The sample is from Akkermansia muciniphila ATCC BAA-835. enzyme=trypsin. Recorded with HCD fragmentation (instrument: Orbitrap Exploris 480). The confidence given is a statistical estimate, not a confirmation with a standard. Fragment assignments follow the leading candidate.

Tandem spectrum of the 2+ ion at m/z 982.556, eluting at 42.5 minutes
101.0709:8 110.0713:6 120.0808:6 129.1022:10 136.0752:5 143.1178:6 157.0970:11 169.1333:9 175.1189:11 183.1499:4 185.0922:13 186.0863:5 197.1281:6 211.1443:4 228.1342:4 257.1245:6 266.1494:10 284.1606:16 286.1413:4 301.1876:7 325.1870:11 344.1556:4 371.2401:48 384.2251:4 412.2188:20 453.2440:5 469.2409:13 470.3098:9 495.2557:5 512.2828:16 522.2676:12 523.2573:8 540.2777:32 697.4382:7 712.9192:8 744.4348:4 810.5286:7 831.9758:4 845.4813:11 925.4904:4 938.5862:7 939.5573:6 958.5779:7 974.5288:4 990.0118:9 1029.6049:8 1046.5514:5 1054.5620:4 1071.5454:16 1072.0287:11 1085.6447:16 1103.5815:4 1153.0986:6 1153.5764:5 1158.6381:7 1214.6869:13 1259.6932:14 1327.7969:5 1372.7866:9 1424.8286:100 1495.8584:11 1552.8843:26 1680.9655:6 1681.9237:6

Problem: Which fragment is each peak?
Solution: 175.12 y1 | 371.24 y3 | 470.31 y4 | 697.44 y6 | 810.53 y7 | 938.59 y8 | 1085.64 y9 | 1214.69 y10 | 1424.83 y12 | 712.92 y12++ | 1495.86 y13 | 1552.88 y14 | 1680.97 y15 | 185.09 b2 | 284.16 b3 | 412.22 b4 | 469.24 b5 | 540.28 b6 | 831.98 y15-H2O++ | 266.15 b3-H2O | 522.27 b6-H2O | 523.26 b6-NH3 | 157.10 a2 | 384.23 a4 | 512.28 a6 | 169.13 int PV-CO | 183.15 int PL-CO | 186.09 int QG | 197.13 int PV | 211.14 int PL | 228.13 int VQ | 257.12 int QGA | 325.19 int PVQ | 453.24 int PVQGA | 101.07 imm. Q | 120.08 imm. F

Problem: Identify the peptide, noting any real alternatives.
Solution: SPVQGAPLEFQLNLVPVR
Reliability: 0.99
Not ruled out: nothing close
Further peaks fit a co-eluting peptide: GLDENNYYENDTFLTEALTQEALKR [z=3] - 286.14 b3 | 744.43 y6 | 845.48 y7 | 1029.60 y9 | 1259.69 y11 | 1372.79 y12